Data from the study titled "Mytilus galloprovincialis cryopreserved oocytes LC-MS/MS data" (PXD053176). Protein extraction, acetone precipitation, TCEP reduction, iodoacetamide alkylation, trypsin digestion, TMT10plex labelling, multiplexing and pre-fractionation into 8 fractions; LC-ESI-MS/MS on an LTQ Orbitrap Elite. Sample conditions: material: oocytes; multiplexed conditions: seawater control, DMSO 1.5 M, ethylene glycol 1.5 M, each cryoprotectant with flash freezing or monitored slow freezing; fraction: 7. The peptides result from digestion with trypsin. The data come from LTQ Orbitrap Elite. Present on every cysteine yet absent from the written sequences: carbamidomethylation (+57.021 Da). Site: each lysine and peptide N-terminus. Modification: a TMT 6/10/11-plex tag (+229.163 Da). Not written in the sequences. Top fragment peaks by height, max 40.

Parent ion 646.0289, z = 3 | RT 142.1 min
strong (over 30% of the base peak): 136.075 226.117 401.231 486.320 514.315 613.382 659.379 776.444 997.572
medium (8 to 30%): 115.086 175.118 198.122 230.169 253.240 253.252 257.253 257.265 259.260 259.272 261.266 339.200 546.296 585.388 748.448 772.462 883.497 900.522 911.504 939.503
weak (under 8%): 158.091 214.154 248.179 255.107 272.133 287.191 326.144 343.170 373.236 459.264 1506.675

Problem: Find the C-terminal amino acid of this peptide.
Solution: The residue is arginine (R).

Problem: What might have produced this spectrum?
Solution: GNIVYYPQIISVANR - 0.99

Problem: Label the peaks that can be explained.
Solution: b4 613.382 | imm(Y) 136.075 | b3 514.315 | b5 776.444 | int(PQ) 226.117 | a3 486.320 | b2 401.231 | y9 997.572 | y6 659.379 | y5 546.296 | y7 772.462 | a5 748.448 | int(PQI) 339.200 | y1 175.118 | y8 900.522 | tag ion 230.169 | a4 585.388 | int(PQ-CO) 198.122 | y8-NH3 883.497 | b6 939.503 | y2-NH3 272.133 | y1-NH3 158.091 | b1 287.191 | a2 373.236 | y3-NH3 343.170 | y4 459.264

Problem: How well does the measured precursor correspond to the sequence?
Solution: The expected m/z is 646.0333, making the error -6.8 ppm.

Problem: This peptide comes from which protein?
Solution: Isochorismatase-like domain-containing protein (MGAL_10B002478, A0A8B6G0L8), residues 26 to 40; the same sequence is also encoded elsewhere (other genes: 1).

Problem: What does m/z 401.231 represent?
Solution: The identity of the m/z 401.231 peak is b2: the first 2 residues (GN), charge 1+.

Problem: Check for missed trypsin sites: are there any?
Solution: It has none.